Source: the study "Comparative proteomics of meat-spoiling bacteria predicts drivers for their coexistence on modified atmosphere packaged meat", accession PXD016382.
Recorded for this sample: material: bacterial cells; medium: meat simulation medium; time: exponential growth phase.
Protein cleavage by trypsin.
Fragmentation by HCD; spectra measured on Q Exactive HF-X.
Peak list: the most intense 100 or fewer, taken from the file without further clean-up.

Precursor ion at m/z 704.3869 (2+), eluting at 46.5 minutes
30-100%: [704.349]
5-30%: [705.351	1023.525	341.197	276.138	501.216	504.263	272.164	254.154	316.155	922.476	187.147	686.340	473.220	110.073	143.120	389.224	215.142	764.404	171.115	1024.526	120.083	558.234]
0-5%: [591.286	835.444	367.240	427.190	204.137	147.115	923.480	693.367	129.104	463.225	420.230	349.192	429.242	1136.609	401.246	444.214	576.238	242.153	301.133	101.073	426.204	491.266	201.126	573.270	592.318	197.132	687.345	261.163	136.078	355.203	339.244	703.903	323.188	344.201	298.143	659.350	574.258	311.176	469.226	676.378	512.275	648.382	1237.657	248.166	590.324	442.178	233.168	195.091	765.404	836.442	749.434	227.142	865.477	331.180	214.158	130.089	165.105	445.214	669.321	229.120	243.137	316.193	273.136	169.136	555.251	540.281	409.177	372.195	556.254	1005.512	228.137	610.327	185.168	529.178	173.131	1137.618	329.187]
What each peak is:
147.115 y1
349.192 y2
420.230 y3
491.266 y4
592.318 y5
693.367 y6
764.404 y7
835.444 y8
922.476 y9
1023.525 y10
1136.609 y11
1237.657 y12
171.115 b2
272.164 b3
129.104 y1-H2O
130.089 y1-NH3
331.180 y2-H2O
1005.512 y10-H2O
610.327 y12-H2O(2+)
254.154 b3-H2O
367.240 b4-H2O
143.120 a2
316.193 int(TIT)
765.404 y7 13C
836.442 y8 13C
923.480 y9 13C
1024.526 y10 13C
1137.618 y11 13C
Proposed peptide: GITITSAATTAAW(ox)K
Match probability: 90%
Competing matches: nothing close
Formula: C62H102N16O21; Monoisotopic mass: 1406.7405 Da; Error: +13.3 ppm; Bond coverage: 12 of 13; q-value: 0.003; Protein match: Elongation factor G (fusA, A0A1D2JVD7); Species: Brochothrix thermosphacta; Neutral mass: 1406.759 Da; Order not fixed by the main ion series: G1-I2